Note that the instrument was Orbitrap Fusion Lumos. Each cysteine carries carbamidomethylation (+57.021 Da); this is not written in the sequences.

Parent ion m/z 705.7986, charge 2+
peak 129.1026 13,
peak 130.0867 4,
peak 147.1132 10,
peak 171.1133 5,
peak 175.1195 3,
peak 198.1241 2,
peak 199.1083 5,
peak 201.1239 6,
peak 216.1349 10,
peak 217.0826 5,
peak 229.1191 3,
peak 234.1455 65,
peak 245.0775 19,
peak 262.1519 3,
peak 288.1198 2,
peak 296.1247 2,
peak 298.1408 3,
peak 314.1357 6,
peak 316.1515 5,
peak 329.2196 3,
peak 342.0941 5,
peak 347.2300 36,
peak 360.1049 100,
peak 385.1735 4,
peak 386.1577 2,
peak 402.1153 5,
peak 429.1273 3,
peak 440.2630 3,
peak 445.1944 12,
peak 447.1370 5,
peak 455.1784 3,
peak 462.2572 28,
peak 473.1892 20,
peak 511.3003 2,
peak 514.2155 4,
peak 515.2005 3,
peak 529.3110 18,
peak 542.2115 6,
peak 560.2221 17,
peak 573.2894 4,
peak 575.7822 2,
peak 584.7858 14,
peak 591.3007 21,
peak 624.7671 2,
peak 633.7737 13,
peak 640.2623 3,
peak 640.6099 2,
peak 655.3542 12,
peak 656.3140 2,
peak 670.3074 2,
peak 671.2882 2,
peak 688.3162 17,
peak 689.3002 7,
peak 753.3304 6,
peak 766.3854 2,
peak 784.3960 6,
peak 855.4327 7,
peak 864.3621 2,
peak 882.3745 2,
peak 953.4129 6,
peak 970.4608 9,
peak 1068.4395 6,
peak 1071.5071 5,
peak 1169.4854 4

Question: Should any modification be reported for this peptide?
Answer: Yes, it carries phosphorylation on S9.

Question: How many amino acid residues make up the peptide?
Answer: Its length is 14 residues.

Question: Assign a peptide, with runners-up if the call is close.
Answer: GSPTDAEGS(+79.97)PGLSR (prob. 99%)

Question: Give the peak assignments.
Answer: 175.1195 y1; 262.1519 y2; 529.3110 y5; 753.3304 y7; 882.3745 y8; 953.4129 y9; 1068.4395 y10; 1169.4854 y11; 633.7737 y12 2+; 511.3003 y5-H2O; 655.3542 y7-H3PO4; 784.3960 y8-H3PO4; 864.3621 y8-H2O; 855.4327 y9-H3PO4; 970.4608 y10-H3PO4; 1071.5071 y11-H3PO4; 584.7858 y12-H3PO4 2+; 624.7671 y12-H2O 2+; 640.2623 b7-H2O; 288.1198 int. TDA; 296.1247 int. PTD-H2O; 314.1357 int. PTD; 385.1735 int. PTDA; 514.2155 int. PTDAE

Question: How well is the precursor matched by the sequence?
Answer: A theoretical m/z of 705.7985 puts the error at +0.2 ppm.

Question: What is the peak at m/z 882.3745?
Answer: That's y8 at m/z 882.3745, in other words the last 8 residues (EGSPGLSR), charge 1+.

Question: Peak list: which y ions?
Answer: y1, y2, y5, y7, y8, y9, y10, y11 and y12.